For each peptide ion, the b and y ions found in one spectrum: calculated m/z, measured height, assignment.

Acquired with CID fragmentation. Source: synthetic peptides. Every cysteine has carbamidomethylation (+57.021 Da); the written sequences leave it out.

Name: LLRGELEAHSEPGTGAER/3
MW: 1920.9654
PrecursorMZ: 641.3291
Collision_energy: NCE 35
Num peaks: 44
192.142 3 b(3)^2+
216.614 3 y(4)^2+
227.175 5 b(2)
267.138 2 y(5)^2+
285.174 1 b(5)^2+
295.648 2 y(6)^2+
304.162 6 y(2)
341.716 6 b(6)^2+
344.175 41 y(7)^2+
375.199 4 y(3)
383.277 15 b(3)
406.237 6 b(7)^2+
432.220 29 y(4)
441.756 13 b(8)^2+
452.212 17 y(9)^2+
510.285 346 b(9)^2+
520.741 125 y(10)^2+
533.268 25 y(5)
553.801 333 b(10)^2+
556.260 316 y(11)^2+
569.341 65 b(5)
590.289 54 y(6)
618.323 657 b(11)^2+
620.781 34 y(12)^2+
666.849 32 b(12)^2+
677.323 45 y(13)^2+
682.425 28 b(6)
687.342 999 y(7)
695.360 25 b(13)^2+
741.845 14 y(14)^2+
745.884 22 b(14)^2+
770.355 36 y(15)^2+
809.913 10 b(16)^2+
811.467 403 b(7)
816.385 194 y(8)
848.406 12 y(16)^2+
874.434 71 b(17)^2+
882.504 323 b(8)
903.417 431 y(9)
1019.563 29 b(9)
1040.476 21 y(10)
1106.595 9 b(10)
1111.513 3 y(11)
1235.638 23 b(11)

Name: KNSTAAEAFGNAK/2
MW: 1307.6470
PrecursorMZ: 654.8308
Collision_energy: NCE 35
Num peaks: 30
218.150 32 y(2)
243.145 76 b(2)
287.153 6 b(6)^2+
304.164 7 y(6)^2+
330.177 16 b(3)
332.193 32 y(3)
368.685 4 y(7)^2+
387.193 8 b(8)^2+
389.214 185 y(4)
404.203 2 y(8)^2+
431.225 15 b(4)
502.262 88 b(5)
536.283 241 y(5)
546.259 38 b(11)^2+
573.299 138 b(6)
581.778 153 b(12)^2+
590.783 52 y(12)^2+
607.320 349 y(6)
702.342 193 b(7)
736.362 266 y(7)
773.379 122 b(8)
807.400 529 y(8)
878.437 311 y(9)
920.447 136 b(9)
977.469 31 b(10)
979.484 255 y(10)
1066.516 499 y(11)
1091.512 62 b(11)
1162.549 151 b(12)
1180.559 999 y(12)

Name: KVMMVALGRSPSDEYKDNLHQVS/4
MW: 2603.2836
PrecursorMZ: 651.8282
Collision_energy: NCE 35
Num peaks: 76
205.118 13 y(2)
228.171 33 b(2)
292.164 17 y(5)^2+
295.164 3 b(5)^2+
314.166 6 y(8)^3+
333.177 44 y(3)
349.185 4 y(6)^2+
359.211 19 b(3)
368.521 11 y(9)^3+
387.224 15 b(7)^2+
406.698 27 y(7)^2+
411.535 15 y(10)^3+
415.735 10 b(8)^2+
419.898 23 b(12)^3+
458.241 6 b(13)^3+
470.236 107 y(4)
478.888 12 y(12)^3+
490.252 34 b(4)
493.786 49 b(9)^2+
501.255 22 b(14)^3+
511.239 14 y(13)^3+
537.302 39 b(10)^2+
540.250 10 y(14)^3+
552.278 365 y(9)^2+
555.609 31 b(15)^3+
583.320 58 y(5)
585.828 66 b(11)^2+
589.320 176 b(5)
592.283 126 y(15)^3+
598.308 185 b(16)^3+
611.290 94 y(16)^3+
616.799 215 y(10)^2+
629.344 52 b(12)^2+
636.650 208 b(17)^3+
660.357 49 b(6)
672.664 56 y(18)^3+
674.312 33 y(11)^2+
686.857 228 b(13)^2+
697.363 40 y(6)
712.359 138 b(19)^3+
717.828 8 y(12)^2+
749.367 204 y(20)^3+
751.379 486 b(14)^2+
758.045 371 b(20)^3+
766.355 33 y(13)^2+
773.441 44 b(7)
793.047 754 y(21)^3+
809.871 32 y(14)^2+
812.390 195 y(7)
826.070 999 y(22)^3+
830.463 33 b(8)
832.910 182 b(15)^2+
833.754 215 b(22)^3+
887.921 28 y(15)^2+
916.432 64 y(16)^2+
940.485 44 y(8)
954.471 31 b(17)^2+
972.974 36 y(17)^2+
986.564 10 b(9)
1008.493 88 y(18)^2+
1011.493 6 b(18)^2+
1058.027 74 y(19)^2+
1068.035 7 b(19)^2+
1073.596 83 b(10)
1103.548 16 y(9)
1123.547 45 y(20)^2+
1136.564 38 b(20)^2+
1170.649 2 b(11)
1200.594 5 b(21)^2+
1232.591 5 y(10)
1257.681 1 b(12)
1347.618 2 y(11)
1372.708 2 b(13)
1501.750 1 b(14)
1531.702 3 y(13)
1664.813 1 b(15)

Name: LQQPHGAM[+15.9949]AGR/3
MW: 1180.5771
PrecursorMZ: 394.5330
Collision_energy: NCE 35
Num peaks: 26
152.092 3 y(3)^2+
175.119 4 y(1)
232.140 4 y(2)
242.150 481 b(2)
261.129 2 y(5)^2+
289.639 36 y(6)^2+
302.664 38 b(5)^2+
303.178 30 y(3)
331.174 14 b(6)^2+
358.169 486 y(7)^2+
366.693 13 b(7)^2+
370.208 114 b(3)
406.695 275 y(8)^2+
440.211 5 b(8)^2+
450.213 32 y(4)
467.261 11 b(4)
470.725 999 y(9)^2+
475.729 7 b(9)^2+
521.250 12 y(5)
534.754 297 y(10)^2+
578.271 68 y(6)
604.320 16 b(5)
661.342 1 b(6)
715.330 22 y(7)
732.379 1 b(7)
812.383 6 y(8)

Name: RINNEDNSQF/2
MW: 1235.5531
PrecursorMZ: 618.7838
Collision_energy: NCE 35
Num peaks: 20
270.192 39 b(2)
294.145 80 y(2)
314.164 1 b(5)^2+
371.678 6 b(6)^2+
381.177 60 y(3)
384.235 75 b(3)
428.699 101 b(7)^2+
472.215 368 b(8)^2+
495.220 41 y(4)
498.278 81 b(4)
536.244 999 b(9)^2+
610.247 642 y(5)
627.321 161 b(5)
739.289 32 y(6)
742.348 111 b(6)
853.332 34 y(7)
856.391 265 b(7)
943.423 214 b(8)
967.375 29 y(8)
1071.481 213 b(9)